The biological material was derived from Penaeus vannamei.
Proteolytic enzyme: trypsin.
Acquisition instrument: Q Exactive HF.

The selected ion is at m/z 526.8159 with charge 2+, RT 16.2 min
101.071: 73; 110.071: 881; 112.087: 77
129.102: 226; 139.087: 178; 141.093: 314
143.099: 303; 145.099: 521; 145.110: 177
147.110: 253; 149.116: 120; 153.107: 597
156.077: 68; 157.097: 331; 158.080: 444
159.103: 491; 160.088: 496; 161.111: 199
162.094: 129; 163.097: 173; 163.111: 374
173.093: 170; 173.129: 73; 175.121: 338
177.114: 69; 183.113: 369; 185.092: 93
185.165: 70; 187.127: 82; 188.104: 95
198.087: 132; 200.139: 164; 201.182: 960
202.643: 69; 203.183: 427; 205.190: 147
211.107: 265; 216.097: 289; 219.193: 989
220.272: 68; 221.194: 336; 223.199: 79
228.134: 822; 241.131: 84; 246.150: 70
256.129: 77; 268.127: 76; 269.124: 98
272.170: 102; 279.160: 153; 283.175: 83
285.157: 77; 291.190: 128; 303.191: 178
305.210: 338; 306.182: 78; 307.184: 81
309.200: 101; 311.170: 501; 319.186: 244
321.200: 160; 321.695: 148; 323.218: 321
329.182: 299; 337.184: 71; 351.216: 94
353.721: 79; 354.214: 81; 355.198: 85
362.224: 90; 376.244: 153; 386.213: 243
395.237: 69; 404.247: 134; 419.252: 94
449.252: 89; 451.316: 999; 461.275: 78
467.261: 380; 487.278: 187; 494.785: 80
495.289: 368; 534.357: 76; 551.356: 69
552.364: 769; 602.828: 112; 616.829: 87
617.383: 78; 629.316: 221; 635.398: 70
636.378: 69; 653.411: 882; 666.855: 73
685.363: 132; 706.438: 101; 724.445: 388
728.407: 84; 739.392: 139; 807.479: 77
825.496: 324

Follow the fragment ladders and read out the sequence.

The 2+ precursor ion, m/z 526.8159, has neutral mass 1051.617 Da.

With water plus a proton (19.018) as the starting point, the y ladder from the C-terminus reads:
y1 451.316: +432.298 = K(+304.21)
y2 552.364: +101.048 = T
y3 653.411: +101.047 = T
y4 724.445: +71.034 = A
y5 825.496: +101.051 = T
Delta (MH+ - last y): 227.13 = tentatively A + R, or L/I + N, or Q + V, order unknown

Reading the b ions from the N-terminus, with a proton (1.007) as the start:
b2 228.134: +227.127 = tentatively A + R, or L/I + N, or Q + V, order unknown
b3 329.182: +101.048 = T

That gives [gap 227.127]TATTK[iTRAQ8plex]; these steps do not settle the rest.

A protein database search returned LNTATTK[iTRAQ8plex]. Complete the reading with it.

227.127: LN, 227.127 by calculation
Total: 1051.618 Da calculated, 1051.617 Da from the precursor.

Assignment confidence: 98%
Peak identities:
| m/z | ion |
|---|---|
| 451.316 | y1 +K[iTRAQ8plex] |
| 552.364 | y2 +T |
| 653.411 | y3 +T |
| 724.445 | y4 +A |
| 825.496 | y5 +T |
| 228.134 | b2 +LN |
| 329.182 | b3 +T |
| 534.357 | y2-18 |
| 635.398 | y3-18 |
| 636.378 | y3-17 |
| 706.438 | y4-18 |
| 353.721 | y4-18^2+ |
| 354.214 | y4-17^2+ |
| 807.479 | y5-18 |
| 404.247 | y5-18^2+ |
| 211.107 | b2-17 |
| 311.170 | b3-18 |
| 200.139 | a2 |
| 305.210 | whole tag |